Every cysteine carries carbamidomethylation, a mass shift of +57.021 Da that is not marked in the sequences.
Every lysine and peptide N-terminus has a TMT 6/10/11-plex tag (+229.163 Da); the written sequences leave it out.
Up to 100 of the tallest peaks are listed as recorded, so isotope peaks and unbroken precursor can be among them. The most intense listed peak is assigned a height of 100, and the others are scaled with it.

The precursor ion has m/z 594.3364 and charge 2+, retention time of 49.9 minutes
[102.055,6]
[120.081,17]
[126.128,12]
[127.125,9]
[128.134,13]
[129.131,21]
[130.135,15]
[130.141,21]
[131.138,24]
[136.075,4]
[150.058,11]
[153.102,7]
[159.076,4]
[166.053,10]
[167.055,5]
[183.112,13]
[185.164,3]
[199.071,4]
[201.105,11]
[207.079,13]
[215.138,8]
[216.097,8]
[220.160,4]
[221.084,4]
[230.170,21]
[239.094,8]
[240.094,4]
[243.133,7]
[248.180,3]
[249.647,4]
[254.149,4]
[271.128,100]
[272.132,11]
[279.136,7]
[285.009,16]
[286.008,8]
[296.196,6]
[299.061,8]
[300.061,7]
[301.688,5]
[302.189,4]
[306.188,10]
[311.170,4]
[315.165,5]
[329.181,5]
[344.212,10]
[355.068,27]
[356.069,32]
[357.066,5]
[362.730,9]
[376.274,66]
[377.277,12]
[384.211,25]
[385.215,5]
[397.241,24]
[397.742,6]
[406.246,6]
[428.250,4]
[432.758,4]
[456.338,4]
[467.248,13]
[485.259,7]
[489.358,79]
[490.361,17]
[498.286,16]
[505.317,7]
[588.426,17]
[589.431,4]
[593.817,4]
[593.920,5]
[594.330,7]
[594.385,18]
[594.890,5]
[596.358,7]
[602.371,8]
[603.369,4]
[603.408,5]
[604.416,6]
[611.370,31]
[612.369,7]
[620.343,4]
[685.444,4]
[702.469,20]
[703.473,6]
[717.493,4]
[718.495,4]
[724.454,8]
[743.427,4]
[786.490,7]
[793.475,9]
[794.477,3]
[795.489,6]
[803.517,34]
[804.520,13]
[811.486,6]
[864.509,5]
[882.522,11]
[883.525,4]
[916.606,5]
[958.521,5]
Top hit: NPGILSAVGM
Reliability: highly likely, 90%
PTMs: only the fixed ones
Formula: C49[13C]4H91N12[15N]O15S
Calculated monoisotopic mass: 1186.6583 Da
Bonds covered: 8 of 9
Neutral mass: 1186.658 Da
Order taken from the database: P2-G3
Peaks accounted for:
- b_4, 611.370
- reporter, 131.138
- reporter, 129.131
- reporter, 130.141
- tag ion, 230.170
- b_3, 498.286
- reporter, 130.135
- y_2, 207.079
- reporter, 128.134
- reporter, 126.128
- b_7, 882.522
- y_1, 150.058
- b_1, 344.212
- b_6-H2O, 793.475
- reporter, 127.125
- b_5, 724.454
- parent^2+, 594.330
- b_4 iso1, 612.369
- b_6, 811.486
- b_7-H2O, 864.509
- b_7 iso1, 883.525
- b_6-H2O iso1, 794.477

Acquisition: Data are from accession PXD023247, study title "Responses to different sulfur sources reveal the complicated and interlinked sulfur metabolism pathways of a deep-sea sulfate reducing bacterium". The sample was taken from Oceanidesulfovibrio marinus. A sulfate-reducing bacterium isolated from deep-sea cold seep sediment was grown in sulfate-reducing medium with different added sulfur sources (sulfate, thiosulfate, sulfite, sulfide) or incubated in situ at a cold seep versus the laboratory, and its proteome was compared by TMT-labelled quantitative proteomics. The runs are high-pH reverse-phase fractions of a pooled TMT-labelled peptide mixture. Sample conditions: run type: fraction series; strain: CS1; material: cells. Digestion protease: trypsin. How were the spectra acquired? On Q Exactive Plus, using HCD.